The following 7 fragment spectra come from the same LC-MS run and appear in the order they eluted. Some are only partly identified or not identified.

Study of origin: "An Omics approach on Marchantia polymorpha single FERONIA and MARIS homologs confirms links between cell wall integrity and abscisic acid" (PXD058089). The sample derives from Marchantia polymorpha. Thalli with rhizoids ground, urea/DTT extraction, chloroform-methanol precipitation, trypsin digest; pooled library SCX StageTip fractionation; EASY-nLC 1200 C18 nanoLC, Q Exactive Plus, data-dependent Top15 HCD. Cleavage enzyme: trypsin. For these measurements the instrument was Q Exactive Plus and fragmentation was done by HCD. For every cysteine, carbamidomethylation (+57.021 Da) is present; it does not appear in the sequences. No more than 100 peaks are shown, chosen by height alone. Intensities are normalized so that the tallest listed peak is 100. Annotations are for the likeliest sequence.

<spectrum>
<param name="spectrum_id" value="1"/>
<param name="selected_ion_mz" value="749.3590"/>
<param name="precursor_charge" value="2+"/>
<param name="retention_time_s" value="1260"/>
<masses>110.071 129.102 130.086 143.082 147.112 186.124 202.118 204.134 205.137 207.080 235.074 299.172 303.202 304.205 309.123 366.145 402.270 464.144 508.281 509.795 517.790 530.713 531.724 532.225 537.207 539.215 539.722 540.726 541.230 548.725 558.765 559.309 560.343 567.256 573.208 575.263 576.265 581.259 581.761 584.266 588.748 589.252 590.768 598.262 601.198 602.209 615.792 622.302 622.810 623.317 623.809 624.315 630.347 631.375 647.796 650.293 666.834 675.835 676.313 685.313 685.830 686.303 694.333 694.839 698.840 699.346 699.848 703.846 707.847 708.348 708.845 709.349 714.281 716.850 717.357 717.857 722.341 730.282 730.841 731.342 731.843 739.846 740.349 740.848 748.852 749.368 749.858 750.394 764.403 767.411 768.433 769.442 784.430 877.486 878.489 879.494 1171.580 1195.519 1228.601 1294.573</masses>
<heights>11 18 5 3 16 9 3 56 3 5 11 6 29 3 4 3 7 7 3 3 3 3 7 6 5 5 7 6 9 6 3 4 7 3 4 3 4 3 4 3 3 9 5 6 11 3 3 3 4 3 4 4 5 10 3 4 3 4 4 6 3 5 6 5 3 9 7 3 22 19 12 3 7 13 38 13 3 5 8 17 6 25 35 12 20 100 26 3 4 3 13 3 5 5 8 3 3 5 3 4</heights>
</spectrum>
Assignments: 147.112 y1, 204.134 y2, 303.202 y3, 402.270 y4, 560.343 y6, 631.375 y7, 784.430 y8, 517.790 y10++, 675.835 y14++, 235.074 b2, 464.144 b5, 601.198 b6, 714.281 b7, 548.725 b11++, 1195.519 b12, 598.262 b12++, 1294.573 b13, 647.796 b13++, 676.313 b14++, 129.102 y1-H2O, 130.086 y1-NH3, 186.124 y2-H2O, 767.411 y8-NH3, 623.809 y13-NH3++, 666.834 y14-H2O++, 537.207 b6-CH4SO, 650.293 b7-CH4SO, 539.722 b11-H2O++, 589.252 b12-H2O++, 207.080 a2, 573.208 a6, 717.357 p-CH4SO++, 740.349 p-H2O++, 110.071 Imm-H, 205.137 y2 iso1, 304.205 y3 iso1, 624.315 y13-NH3++ iso1, 717.857 p-CH4SO++ iso1, 740.848 p-H2O++ iso1
Peptide: M[+15.9949]SGGDHIH[+15.9949]AGTVVGK
Posterior probability: 60%
Close rivals: M[+15.9949]SGGDH[+15.9949]IHAGTVVGK (prob. 10%)
The fragments leave the site open.

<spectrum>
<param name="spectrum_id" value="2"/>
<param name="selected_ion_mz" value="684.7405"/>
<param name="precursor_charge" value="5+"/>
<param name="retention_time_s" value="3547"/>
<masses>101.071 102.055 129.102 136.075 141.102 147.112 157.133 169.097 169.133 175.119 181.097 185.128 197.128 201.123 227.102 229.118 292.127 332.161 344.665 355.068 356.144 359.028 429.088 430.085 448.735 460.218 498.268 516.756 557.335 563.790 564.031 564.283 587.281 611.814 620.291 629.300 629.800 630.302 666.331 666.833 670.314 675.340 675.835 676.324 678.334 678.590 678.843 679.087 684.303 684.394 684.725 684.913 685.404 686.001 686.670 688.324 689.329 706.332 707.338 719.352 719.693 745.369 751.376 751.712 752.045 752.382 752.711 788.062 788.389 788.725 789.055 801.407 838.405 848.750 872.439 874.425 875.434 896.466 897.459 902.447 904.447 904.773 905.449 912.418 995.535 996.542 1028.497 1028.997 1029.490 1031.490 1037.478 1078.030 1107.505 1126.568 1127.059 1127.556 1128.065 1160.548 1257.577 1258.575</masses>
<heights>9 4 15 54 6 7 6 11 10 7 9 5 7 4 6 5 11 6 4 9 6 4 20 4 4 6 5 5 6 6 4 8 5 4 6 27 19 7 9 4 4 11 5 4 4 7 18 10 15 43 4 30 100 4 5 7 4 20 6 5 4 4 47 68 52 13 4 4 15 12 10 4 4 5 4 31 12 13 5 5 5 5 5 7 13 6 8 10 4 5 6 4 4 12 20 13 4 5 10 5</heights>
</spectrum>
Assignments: 147.112 y1, 557.335 y5, 801.407 y7, 902.447 y8, 1031.490 y9, 1160.548 y10, 1257.577 y11, 629.300 y11++, 678.843 y12++, 1028.497 y18++, 1078.030 y19++, 1126.568 y20++, 751.376 y20+++, 904.447 y24+++, 706.332 b7, 874.425 b9, 1037.478 b10, 129.102 y1-H2O, 620.291 y11-H2O++, 670.314 y12-NH3++, 587.281 b6-H2O, 688.324 b7-H2O, 344.665 b7-H2O++, 788.389 b15-H2O++, 678.334 a7, 141.102 internal PA-CO, 169.097 internal PA, 169.133 internal PV-CO, 197.128 internal PV, 201.123 internal VT, 227.102 internal PE, 292.127 internal YQ, 332.161 internal PAY, 356.144 internal PEE, 460.218 internal PAYQ, 101.071 Imm-Q, 102.055 Imm-E, 136.075 Imm-Y, 629.800 y11++ iso1, 630.302 y11++ iso2, 689.329 b7-H2O iso1, 707.338 b7 iso1, 751.712 y20+++ iso1, 752.045 y20+++ iso2, 752.382 y20+++ iso3, 875.434 b9 iso1, 1028.997 y18++ iso1, 1029.490 y18++ iso2, 1258.575 y11 iso1
Peptide: KSSQSSTPAYQPVTMRPVDVPEETDEGPQKK selected as M+3
Posterior probability: 99%
Formula: C145H234N40O53S | Intensity explained: 55%

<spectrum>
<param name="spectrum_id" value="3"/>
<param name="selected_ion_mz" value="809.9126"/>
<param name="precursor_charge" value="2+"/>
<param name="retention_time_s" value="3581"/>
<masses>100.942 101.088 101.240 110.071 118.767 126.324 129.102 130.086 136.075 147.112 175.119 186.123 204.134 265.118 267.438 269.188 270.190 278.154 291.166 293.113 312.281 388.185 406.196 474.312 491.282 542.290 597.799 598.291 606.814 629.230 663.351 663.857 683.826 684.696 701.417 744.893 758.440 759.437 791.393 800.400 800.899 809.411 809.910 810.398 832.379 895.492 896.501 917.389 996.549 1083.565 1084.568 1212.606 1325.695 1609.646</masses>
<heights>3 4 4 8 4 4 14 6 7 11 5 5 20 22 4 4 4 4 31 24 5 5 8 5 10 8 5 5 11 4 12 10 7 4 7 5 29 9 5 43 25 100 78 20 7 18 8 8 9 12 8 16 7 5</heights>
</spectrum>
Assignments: 147.112 y1, 204.134 y2, 291.166 y3, 491.282 y5, 701.417 y7, 758.440 y8, 895.492 y9, 996.549 y10, 1083.565 y11, 542.290 y11++, 1212.606 y12, 606.814 y12++, 1325.695 y13, 663.351 y13++, 744.893 y14++, 293.113 b2, 406.196 b3, 917.389 b8, 129.102 y1-H2O, 130.086 y1-NH3, 186.123 y2-H2O, 597.799 y12-H2O++, 598.291 y12-NH3++, 388.185 b3-H2O, 265.118 a2, 800.400 p-H2O++, 809.411 p++, 110.071 Imm-H, 136.075 Imm-Y, 663.857 y13++ iso1, 759.437 y8 iso1, 800.899 p-H2O++ iso1, 809.910 p++ iso1, 896.501 y9 iso1, 1084.568 y11 iso1
Peptide: EYLESTHGPLSISGK selected as M+1
Posterior probability: 99%
Formula: C71H112N18O25 | Intensity explained: 86% | Protein's organism: Marchantia polymorpha

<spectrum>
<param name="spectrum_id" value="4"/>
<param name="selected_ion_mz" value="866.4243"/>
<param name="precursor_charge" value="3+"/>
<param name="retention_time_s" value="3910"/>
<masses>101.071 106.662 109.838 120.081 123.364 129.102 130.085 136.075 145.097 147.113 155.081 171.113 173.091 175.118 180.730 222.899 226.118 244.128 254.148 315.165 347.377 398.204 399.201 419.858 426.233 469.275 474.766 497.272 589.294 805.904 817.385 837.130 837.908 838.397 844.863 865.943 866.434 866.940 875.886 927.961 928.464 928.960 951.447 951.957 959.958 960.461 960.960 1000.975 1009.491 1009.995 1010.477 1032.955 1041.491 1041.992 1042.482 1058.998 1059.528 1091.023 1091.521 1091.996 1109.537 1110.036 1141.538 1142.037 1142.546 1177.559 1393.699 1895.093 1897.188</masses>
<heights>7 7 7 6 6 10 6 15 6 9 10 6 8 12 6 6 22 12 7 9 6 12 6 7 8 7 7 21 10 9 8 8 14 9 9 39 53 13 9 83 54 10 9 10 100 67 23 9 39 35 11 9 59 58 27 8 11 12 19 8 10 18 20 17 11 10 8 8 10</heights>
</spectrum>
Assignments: 175.118 y1, 959.958 y17++, 1041.491 y18++, 1091.023 y19++, 1141.538 y20++, 173.091 b2, 244.128 b3, 315.165 b4, 927.961 y17-CH4SO++, 951.447 y17-NH3++, 1009.491 y18-CH4SO++, 155.081 b2-H2O, 226.118 b3-H2O, 398.204 b5-H2O, 497.272 b6-H2O, 145.097 a2, 399.201 internal PFPG, 101.071 Imm-Q, 120.081 Imm-F, 136.075 Imm-Y, 928.464 y17-CH4SO++ iso1, 928.960 y17-CH4SO++ iso2, 960.461 y17++ iso1, 960.960 y17++ iso2, 1009.995 y18-CH4SO++ iso1, 1041.992 y18++ iso1, 1091.521 y19++ iso1, 1142.037 y20++ iso1, 1142.546 y20++ iso2
Peptide: ATAATVYPFPGM[+15.9949]GASQQEQLSNRR selected as M+1
Posterior probability: 50%
Close rivals: ATAATVYPFP[+15.9949]GMGASQQEQLSNRR selected as M+1 (prob. 35%)
The fragments leave the site open.
Protein's organism: Marchantia polymorpha

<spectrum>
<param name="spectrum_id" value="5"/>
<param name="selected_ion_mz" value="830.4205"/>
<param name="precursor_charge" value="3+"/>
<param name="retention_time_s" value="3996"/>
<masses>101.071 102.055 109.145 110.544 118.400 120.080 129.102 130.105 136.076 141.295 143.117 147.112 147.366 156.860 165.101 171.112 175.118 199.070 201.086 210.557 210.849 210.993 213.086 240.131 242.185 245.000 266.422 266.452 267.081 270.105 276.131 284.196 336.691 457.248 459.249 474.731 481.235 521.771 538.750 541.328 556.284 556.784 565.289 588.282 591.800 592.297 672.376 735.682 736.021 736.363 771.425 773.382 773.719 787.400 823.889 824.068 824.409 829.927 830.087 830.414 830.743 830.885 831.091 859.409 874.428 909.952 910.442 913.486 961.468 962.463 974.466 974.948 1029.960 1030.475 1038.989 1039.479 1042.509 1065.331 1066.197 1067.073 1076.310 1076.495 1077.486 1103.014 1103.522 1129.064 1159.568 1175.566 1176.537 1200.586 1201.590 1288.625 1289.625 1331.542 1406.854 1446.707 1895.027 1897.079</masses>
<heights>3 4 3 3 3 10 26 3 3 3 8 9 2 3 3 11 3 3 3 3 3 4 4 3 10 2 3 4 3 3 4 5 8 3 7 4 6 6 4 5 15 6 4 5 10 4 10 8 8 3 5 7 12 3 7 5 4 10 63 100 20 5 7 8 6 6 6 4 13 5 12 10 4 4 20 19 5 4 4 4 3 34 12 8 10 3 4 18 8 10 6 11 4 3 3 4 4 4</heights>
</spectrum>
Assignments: 147.112 y1, 459.249 y4, 672.376 y6, 336.691 y6++, 787.400 y7, 874.428 y8, 961.468 y9, 481.235 y9++, 1076.495 y10, 538.750 y10++, 1175.566 y11, 588.282 y11++, 1288.625 y12, 1446.707 y14, 823.889 y16++, 859.409 y17++, 909.952 y18++, 974.466 y19++, 1038.989 y20++, 1103.014 y21++, 735.682 y21+++, 1159.568 y22++, 773.382 y22+++, 171.112 b2, 284.196 b3, 541.328 b5, 771.425 b7, 913.486 b9, 457.248 b9++, 521.771 b10++, 565.289 b11++, 1200.586 b12, 129.102 y1-H2O, 1029.960 y20-H2O++, 1030.475 y20-NH3++, 556.284 b11-H2O++, 591.800 b12-H2O++, 143.117 a2, 824.068 p-H2O+++, 830.087 p+++, 201.086 internal AE, 242.185 internal LK, 101.071 Imm-Q, 102.055 Imm-E, 130.105 y1-H2O iso1, 556.784 b11-H2O++ iso1, 592.297 b12-H2O++ iso1, 736.021 y21+++ iso1, 773.719 y22+++ iso1, 824.409 p-H2O+++ iso1, 962.463 y9 iso1, 1103.522 y21++ iso1, 1201.590 b12 iso1, 1289.625 y12 iso1
Peptide: GILKEETAAESALVDSSDGRPSQK selected as M+1
Posterior probability: 99%
Formula: C103H174N30O41 | Intensity explained: 61%

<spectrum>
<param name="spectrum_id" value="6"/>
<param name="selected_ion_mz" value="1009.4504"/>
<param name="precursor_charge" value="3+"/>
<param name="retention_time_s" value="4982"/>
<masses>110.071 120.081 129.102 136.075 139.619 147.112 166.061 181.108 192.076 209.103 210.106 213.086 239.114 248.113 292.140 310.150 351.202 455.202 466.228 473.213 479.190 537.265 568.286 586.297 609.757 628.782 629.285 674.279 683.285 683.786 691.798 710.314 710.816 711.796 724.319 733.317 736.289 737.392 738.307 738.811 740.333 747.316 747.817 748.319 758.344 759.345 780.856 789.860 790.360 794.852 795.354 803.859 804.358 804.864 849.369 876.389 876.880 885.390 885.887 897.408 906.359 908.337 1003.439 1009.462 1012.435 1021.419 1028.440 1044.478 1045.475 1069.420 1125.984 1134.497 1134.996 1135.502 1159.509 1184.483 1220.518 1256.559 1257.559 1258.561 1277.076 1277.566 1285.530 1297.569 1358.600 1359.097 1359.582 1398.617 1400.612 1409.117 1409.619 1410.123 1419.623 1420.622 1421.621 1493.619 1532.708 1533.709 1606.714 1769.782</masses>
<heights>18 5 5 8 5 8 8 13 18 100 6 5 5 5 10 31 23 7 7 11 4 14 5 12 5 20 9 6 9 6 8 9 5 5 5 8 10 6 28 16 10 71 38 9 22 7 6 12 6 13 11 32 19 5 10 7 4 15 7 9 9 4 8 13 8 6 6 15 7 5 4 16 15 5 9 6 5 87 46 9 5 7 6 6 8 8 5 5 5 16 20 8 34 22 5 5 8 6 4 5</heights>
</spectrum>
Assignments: 147.112 y1, 351.202 y3, 466.228 y4, 537.265 y5, 897.408 y8, 1044.478 y9, 1159.509 y10, 1256.559 y11, 628.782 y11++, 1419.623 y12, 710.314 y12++, 1532.708 y13, 1134.497 y19++, 1220.518 y21++, 1358.600 y23++, 1409.117 y24++, 209.103 b2, 310.150 b3, 473.213 b4, 586.297 b5, 758.344 b7, 683.285 b12++, 1493.619 b13, 747.316 b13++, 1606.714 b14, 803.859 b14++, 1769.782 b15, 885.390 b15++, 129.102 y1-H2O, 1125.984 y19-NH3++, 1400.612 y24-NH3++, 292.140 b3-H2O, 455.202 b4-H2O, 568.286 b5-H2O, 740.333 b7-H2O, 609.757 b11-H2O++, 674.279 b12-H2O++, 738.307 b13-H2O++, 794.852 b14-H2O++, 876.389 b15-H2O++, 181.108 a2, 1003.439 p-NH3+++, 213.086 internal DP, 239.114 internal HT, 479.190 internal PDHE, 736.289 internal PDHEEQ, 110.071 Imm-H, 120.081 Imm-F, 136.075 Imm-Y, 210.106 b2 iso1, 629.285 y11++ iso1, 683.786 b12++ iso1, 710.816 y12++ iso1, 738.811 b13-H2O++ iso1, 747.817 b13++ iso1, 748.319 b13++ iso2, 759.345 b7 iso1, 795.354 b14-H2O++ iso1, 804.358 b14++ iso1, 804.864 b14++ iso2, 885.887 b15++ iso1, 1045.475 y9 iso1, 1134.996 y19++ iso1, 1135.502 y19++ iso2, 1257.559 y11 iso1, 1258.561 y11 iso2, 1359.097 y23++ iso1, 1409.619 y24++ iso1, 1410.123 y24++ iso2, 1420.622 y12 iso1, 1421.621 y12 iso2, 1533.709 y13 iso1
Peptide: AHTYLGDPDHEEQIYPDFCTVADGFK selected as M+1
Posterior probability: 99%
Formula: C135H189N33O45S | Intensity explained: 85%

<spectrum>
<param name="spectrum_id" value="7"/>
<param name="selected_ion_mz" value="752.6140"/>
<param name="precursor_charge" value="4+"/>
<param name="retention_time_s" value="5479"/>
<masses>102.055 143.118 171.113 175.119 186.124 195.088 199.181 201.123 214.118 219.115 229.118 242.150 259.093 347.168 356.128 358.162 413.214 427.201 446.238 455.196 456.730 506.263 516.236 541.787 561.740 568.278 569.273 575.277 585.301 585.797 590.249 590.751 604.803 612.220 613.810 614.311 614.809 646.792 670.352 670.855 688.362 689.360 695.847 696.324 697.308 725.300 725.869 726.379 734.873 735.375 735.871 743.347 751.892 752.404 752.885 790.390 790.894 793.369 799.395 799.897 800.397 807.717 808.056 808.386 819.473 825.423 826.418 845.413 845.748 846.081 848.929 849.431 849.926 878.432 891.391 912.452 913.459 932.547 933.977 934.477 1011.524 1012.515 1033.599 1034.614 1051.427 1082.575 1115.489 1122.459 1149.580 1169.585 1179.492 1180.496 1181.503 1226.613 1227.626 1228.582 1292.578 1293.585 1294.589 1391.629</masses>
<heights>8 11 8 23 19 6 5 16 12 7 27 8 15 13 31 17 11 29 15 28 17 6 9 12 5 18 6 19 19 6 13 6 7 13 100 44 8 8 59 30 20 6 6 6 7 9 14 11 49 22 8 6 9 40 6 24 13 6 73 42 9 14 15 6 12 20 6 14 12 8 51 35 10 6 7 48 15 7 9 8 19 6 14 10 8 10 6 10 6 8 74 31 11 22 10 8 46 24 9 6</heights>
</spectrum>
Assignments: 175.119 y1, 347.168 y3, 446.238 y4, 575.277 y5, 688.362 y6, 825.423 y7, 413.214 y7++, 912.452 y8, 456.730 y8++, 1011.524 y9, 506.263 y9++, 541.787 y10++, 1169.585 y11, 585.301 y11++, 1226.613 y12, 613.810 y12++, 670.352 y13++, 734.873 y14++, 799.395 y15++, 848.929 y16++, 933.977 y18++, 807.717 y23+++, 845.413 y24+++, 878.432 y25+++, 604.803 y12-H2O++, 725.869 y14-H2O++, 790.390 y15-H2O++, 356.128 b3-H2O, 455.196 b4-H2O, 568.278 b5-H2O, 891.391 b8-H2O, 1051.427 b9-H2O, 1122.459 b10-H2O, 561.740 b10-H2O++, 1179.492 b11-H2O, 590.249 b11-H2O++, 1292.578 b12-H2O, 646.792 b12-H2O++, 1391.629 b13-H2O, 696.324 b13-H2O++, 102.055 a1, 143.118 internal IG-CO, 171.113 internal IG, 195.088 internal GH, 201.123 internal VE-CO, 229.118 internal VE, 242.150 internal AGI, 259.093 internal EE, 358.162 internal VEE, 590.751 b11-H2O++ iso1, 614.311 y12++ iso1, 614.809 y12++ iso2, 670.855 y13++ iso1, 689.360 y6 iso1, 735.375 y14++ iso1, 735.871 y14++ iso2, 790.894 y15-H2O++ iso1, 799.897 y15++ iso1, 800.397 y15++ iso2, 808.056 y23+++ iso1, 808.386 y23+++ iso2, 845.748 y24+++ iso1, 846.081 y24+++ iso2, 849.431 y16++ iso1, 849.926 y16++ iso2, 913.459 y8 iso1, 934.477 y18++ iso1, 1180.496 b11-H2O iso1, 1181.503 b11-H2O iso2, 1227.626 y12 iso1, 1293.585 b12-H2O iso1, 1294.589 b12-H2O iso2
Peptide: EPM[+15.9949]VIGHECAGIVEELGSAVSHLEVGDR selected as M+1
Posterior probability: 95%
Formula: C126H204N36O45S2 | Intensity explained: 83% | Protein's organism: Marchantia polymorpha